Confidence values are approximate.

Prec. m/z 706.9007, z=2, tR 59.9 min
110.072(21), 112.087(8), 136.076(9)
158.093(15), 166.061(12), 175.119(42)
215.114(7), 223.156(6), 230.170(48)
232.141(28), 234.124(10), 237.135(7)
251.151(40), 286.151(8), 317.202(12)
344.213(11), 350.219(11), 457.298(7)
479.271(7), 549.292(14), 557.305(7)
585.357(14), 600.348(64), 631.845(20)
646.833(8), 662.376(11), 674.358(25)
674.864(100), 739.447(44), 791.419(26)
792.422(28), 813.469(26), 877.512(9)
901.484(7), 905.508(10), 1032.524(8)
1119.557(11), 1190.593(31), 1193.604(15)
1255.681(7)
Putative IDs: {"(+229.16)-ISEDPSLPVAR": 0.60, "something else": 0.40}
Ions assigned:
175.119	y1+
739.447	y7+
674.358	b4+
158.093	y1-NH3+
112.087	imm R-NH3
230.170	intact tag

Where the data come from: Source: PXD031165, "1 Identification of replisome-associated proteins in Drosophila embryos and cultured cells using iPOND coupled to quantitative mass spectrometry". The sample was taken from Drosophila melanogaster. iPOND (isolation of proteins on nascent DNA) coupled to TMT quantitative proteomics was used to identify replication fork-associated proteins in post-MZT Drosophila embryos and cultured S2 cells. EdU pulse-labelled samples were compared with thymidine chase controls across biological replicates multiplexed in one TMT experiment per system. The sample: extract: iPOND streptavidin pull-down of EdU-labelled nascent chromatin; multiplexed conditions: EdU pulse and thymidine chase replicates. The proteins were cleaved with trypsin. Fragmented using HCD.